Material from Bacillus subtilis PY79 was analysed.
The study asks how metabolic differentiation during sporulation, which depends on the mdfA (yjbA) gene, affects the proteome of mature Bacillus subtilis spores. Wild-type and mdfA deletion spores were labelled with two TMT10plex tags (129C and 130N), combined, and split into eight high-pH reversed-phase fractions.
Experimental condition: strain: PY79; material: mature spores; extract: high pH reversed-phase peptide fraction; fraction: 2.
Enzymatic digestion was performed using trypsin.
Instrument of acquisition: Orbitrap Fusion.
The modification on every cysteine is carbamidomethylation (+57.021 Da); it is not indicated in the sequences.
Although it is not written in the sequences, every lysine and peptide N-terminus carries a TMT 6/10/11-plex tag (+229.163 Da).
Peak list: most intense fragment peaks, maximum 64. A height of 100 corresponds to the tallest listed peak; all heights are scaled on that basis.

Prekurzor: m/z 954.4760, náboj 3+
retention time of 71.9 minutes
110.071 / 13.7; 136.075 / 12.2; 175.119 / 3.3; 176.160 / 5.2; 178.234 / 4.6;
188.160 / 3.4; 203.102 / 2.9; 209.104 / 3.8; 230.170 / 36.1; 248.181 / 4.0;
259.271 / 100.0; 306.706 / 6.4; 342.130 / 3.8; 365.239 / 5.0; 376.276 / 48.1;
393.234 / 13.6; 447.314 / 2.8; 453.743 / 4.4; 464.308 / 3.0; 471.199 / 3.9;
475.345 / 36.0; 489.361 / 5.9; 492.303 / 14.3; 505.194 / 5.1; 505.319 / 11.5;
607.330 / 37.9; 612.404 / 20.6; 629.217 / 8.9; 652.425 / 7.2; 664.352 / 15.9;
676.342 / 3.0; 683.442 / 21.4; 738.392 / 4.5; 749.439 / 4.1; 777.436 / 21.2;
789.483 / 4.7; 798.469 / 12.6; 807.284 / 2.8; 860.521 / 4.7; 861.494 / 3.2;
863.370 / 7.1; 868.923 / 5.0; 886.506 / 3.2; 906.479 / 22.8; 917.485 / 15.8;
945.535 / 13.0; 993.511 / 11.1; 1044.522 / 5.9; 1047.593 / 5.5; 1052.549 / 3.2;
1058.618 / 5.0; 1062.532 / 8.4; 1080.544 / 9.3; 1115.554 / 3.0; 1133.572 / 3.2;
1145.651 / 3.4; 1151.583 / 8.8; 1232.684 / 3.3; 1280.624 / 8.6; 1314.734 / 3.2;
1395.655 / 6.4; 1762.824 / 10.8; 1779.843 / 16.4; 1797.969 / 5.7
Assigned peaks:
110.071 Imm-H
136.075 Imm-Y
209.104 AH internal
230.170 tag ion
306.706 y3++
365.239 a1
376.276 y1
393.234 b1
464.308 a2
471.199 FDAH internal
475.345 y2
492.303 b2
607.330 b3
612.404 y3
664.352 b4
683.442 y4
749.439 a5
777.436 b5
798.469 y5
906.479 b6
945.535 y6
993.511 b7
1052.549 a8
1058.618 y7
1062.532 b8-H2O
1080.544 b8
1133.572 b9-H2O
1145.651 y8
1151.583 b9
1232.684 y9
1280.624 b10
1395.655 b11
Suggested sequence: YVN[+0.9840]GLESSAEDM[+15.9949]SSSLFDAHVK [strong, 90%]
PTMs: deamidation on N3 and oxidation on M12
Formula: C118[13C]8H195N27[15N]2O44S
Mass error: +7.7 ppm
Backbone bonds with an ion: 20 of 21
Protein match: Succinate dehydrogenase flavoprotein subunit (sdhA, P08065)
Taxon: Bacillus subtilis
Measured neutral mass: 2860.406 Da